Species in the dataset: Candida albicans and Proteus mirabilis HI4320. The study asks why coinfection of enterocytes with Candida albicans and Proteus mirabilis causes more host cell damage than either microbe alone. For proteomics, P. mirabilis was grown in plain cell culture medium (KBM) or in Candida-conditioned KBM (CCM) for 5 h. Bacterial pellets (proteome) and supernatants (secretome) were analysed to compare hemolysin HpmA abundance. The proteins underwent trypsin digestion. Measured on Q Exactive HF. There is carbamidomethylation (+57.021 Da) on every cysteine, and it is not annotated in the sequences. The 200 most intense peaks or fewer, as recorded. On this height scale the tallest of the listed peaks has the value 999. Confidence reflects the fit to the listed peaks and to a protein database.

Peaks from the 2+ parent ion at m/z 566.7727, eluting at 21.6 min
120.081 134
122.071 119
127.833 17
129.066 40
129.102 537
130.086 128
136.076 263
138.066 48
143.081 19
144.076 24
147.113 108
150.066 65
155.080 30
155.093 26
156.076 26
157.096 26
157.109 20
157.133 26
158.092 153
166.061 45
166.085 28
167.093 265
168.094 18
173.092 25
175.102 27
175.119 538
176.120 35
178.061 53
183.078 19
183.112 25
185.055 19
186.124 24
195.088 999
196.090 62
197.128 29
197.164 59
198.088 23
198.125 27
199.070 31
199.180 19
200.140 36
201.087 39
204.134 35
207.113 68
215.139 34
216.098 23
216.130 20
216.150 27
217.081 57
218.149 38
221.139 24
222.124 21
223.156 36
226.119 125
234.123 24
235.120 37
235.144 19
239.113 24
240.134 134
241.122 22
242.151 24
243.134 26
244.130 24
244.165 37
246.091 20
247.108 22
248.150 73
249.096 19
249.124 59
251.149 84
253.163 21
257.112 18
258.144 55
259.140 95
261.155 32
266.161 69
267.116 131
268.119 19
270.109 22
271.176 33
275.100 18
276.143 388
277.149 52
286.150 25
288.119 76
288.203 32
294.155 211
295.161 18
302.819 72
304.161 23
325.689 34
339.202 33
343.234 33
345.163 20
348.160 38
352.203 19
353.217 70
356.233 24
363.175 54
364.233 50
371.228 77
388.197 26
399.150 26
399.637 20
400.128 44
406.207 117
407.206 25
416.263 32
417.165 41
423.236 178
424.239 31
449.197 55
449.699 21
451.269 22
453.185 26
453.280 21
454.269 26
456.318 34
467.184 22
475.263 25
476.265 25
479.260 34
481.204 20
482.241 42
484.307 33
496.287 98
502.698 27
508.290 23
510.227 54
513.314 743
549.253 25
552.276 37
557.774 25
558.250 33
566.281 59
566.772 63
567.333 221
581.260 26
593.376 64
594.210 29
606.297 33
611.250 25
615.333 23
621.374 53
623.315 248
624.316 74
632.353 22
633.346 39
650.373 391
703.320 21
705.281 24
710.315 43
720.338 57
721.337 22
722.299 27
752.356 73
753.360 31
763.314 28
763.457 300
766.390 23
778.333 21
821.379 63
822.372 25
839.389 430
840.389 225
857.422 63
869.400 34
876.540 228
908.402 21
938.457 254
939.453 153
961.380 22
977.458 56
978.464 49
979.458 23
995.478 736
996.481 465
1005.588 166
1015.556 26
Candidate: HGVSEAEFTR
Est. probability: 0.99
Other possibilities: nothing close
PTMs: none
Molecular formula: C48H73N15O17
Mass error: -0.0 ppm
Explained intensity: 52%
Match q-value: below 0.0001
From protein: Exodeoxyribonuclease I (sbcB, B4ETB7)
Species: Proteus mirabilis
Order not fixed by the main ion series: F8-T9
Peak assignments: b2 at 195.088, y9 at 995.478, y1 at 175.119, int(GV-28) at 129.102, y9 13C at 996.481, y7 at 839.389, b3-18 at 276.143, a2 at 167.093, y8 at 938.457, y5 at 623.315, y7 13C at 840.389, b3 at 294.155, y3 at 423.236, y8 13C at 939.453, y1-17 at 158.092, F immonium at 120.081, int(GVS-18) at 226.119, y3-17 at 406.207, y2-17 at 259.140, int(SEA) at 288.119, y5 13C at 624.316, y6 at 752.356, a3 at 266.161, prec(2+) at 566.772, y7-18 at 821.379, b2 13C at 196.090, int(FT) at 249.124, int(SE) at 217.081, b4-18 at 363.175, b5 at 510.227, b3-18 13C at 277.149, b7 at 710.315, int(SEAE) at 417.165, int(EA) at 201.087, y4 at 552.276, y1 13C at 176.120, y6 13C at 753.360, y3 13C at 424.239, int(SE-18) at 199.070, int(GV) at 157.096, int(EA-28) at 173.092, int(GVS) at 244.130, int(SEA-18) at 270.109, y1-18 at 157.109, int(EA-18) at 183.078, b3 13C at 295.161, a2 13C at 168.094
Probably mixed in: KEILHPQLR, charge 2, m/z 567.34; its peaks: b2 at 258.144, y2 at 288.203, b3 at 371.228, y3 at 416.263, y4 at 513.314, b5 at 621.374, y5 at 650.373, y6 at 763.457, y7 at 876.540, y8 at 1005.588